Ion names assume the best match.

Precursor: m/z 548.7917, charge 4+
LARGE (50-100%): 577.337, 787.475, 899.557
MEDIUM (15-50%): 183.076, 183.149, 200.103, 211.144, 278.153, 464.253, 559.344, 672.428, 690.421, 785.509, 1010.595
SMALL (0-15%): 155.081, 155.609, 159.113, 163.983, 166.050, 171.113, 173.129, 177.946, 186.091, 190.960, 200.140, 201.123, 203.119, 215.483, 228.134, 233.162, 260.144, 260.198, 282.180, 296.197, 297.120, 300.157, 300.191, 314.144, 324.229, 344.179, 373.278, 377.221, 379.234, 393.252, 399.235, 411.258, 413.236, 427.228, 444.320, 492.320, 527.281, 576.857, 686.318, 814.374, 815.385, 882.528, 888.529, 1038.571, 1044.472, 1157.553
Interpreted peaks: 260.144 [y2-18], 278.153 [y2], 282.180 [LSV-18 internal], 300.191 [LSV internal], 324.229 [PIL internal], 344.179 [TEL internal], 377.221 [y3], 411.258 [PILS internal], 464.253 [y4], 577.337 [y5], 686.318 [b6], 690.421 [y6], 787.475 [y7], 888.529 [y8], 1044.472 [b9], 1157.553 [b10]
First choice: KGDFTHQTELFTPILSVMK
Reliability: high, 99%
Competing matches: none close
Modified residues: none; Chemical formula: C100H158N24O29S; Theoretical neutral mass: 2191.1347 Da; Mass error: +1.4 ppm; Share of listed intensity explained: 35%; Bond coverage: 10 of 18; Residues the ladder does not order: K1-H6, Q7-E9, M18-K19

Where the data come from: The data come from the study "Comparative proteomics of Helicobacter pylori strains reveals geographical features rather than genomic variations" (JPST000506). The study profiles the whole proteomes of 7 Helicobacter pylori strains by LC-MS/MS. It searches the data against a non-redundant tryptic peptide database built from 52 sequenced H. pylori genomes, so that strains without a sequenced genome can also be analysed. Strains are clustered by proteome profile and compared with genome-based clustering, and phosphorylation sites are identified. Experimental condition: organism: Helicobacter pylori. Protease for the digest: trypsin.